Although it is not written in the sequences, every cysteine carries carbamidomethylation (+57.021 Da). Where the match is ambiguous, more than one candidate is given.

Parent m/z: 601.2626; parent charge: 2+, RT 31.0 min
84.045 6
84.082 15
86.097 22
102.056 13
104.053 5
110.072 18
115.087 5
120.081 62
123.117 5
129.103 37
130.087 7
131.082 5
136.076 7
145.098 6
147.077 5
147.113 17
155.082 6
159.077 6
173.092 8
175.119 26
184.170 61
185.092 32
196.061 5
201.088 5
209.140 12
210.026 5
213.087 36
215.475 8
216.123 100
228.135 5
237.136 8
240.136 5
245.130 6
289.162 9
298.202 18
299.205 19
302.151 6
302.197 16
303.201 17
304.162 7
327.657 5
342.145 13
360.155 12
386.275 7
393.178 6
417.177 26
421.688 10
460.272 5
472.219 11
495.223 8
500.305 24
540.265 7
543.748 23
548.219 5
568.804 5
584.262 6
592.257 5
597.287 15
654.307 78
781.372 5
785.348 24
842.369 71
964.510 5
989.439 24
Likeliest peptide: DPFGMGGGGHGGR
Estimated probability: 99%
Modified residues: none
Elemental formula: C49H72N18O16S
Theoretical neutral mass: 1200.5094 Da
Intensity explained: 50%
Backbone bonds with an ion: 9 of 12
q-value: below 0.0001
Protein match: RRM domain-containing protein (Esi_0000_0324, D8LB97)
Residues: 80-92
Matched peaks:
m/z 104.053: imm. M
m/z 110.072: imm. H
m/z 120.081: imm. F
m/z 175.119: y1
m/z 185.092: a2
m/z 213.087: b2
m/z 245.130: int. PF
m/z 289.162: y3
m/z 302.151: int. PFG
m/z 327.657: y8 2+
m/z 342.145: b3-H2O
m/z 360.155: b3
m/z 393.178: y9 2+
m/z 417.177: b4
m/z 421.688: y10 2+
m/z 495.223: y11 2+
m/z 540.265: y6
m/z 543.748: y12 2+
m/z 548.219: b5
m/z 592.257: precursor-H2O 2+
m/z 597.287: y7
m/z 654.307: y8
m/z 785.348: y9
m/z 842.369: y10
m/z 989.439: y11

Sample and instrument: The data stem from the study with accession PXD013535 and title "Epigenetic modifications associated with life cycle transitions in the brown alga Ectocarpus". The specimen is from Ectocarpus siliculosus. Experimental condition: strain: Ec32; material: histones from isolated nuclei; extract: acid-extracted histones, SDS-PAGE gel band, protease digest. The sample was digested using trypsin. The spectra come from Q Exactive HF-X, and fragmentation was by HCD.